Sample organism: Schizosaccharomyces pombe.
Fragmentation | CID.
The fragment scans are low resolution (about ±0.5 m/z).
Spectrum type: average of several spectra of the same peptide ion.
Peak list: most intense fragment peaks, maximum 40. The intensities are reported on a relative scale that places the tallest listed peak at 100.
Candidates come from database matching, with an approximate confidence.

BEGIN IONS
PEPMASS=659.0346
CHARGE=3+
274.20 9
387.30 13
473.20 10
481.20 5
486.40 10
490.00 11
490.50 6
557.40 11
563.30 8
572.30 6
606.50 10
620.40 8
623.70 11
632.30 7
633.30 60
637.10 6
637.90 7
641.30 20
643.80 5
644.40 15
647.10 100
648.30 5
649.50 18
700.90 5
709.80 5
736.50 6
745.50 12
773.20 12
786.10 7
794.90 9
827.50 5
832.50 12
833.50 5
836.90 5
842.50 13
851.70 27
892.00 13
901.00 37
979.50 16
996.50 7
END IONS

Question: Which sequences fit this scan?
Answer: ASGLKPIETVM[Oxidation]STSAVLVR
Confidence: almost certain

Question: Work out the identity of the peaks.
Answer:
274.20 y2
387.30 y3
486.40 y4
557.40 y5
563.30 b11-H2O^2
572.30 b11^2
606.50 y17^3
644.40 y6
649.50 b7-H2O
700.90 b14-H2O^2
709.80 b14^2
736.50 b15-H2O^2
745.50 y7
786.10 b16-H2O^2
794.90 b16^2
832.50 y8
833.50 y8 isotope
842.50 b17-H2O^2
851.70 b17^2
892.00 b18-H2O^2
901.00 b18^2
979.50 y9
996.50 b10

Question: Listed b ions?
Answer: b10, b11, b14, b16, b17 and b18.

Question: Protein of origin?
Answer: ATP phosphoribosyltransferase (his1, P40373), residues 192 to 210.

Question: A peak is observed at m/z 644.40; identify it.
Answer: The signal at m/z 644.40 corresponds to y6, namely the last 6 residues (SAVLVR), charge 1+.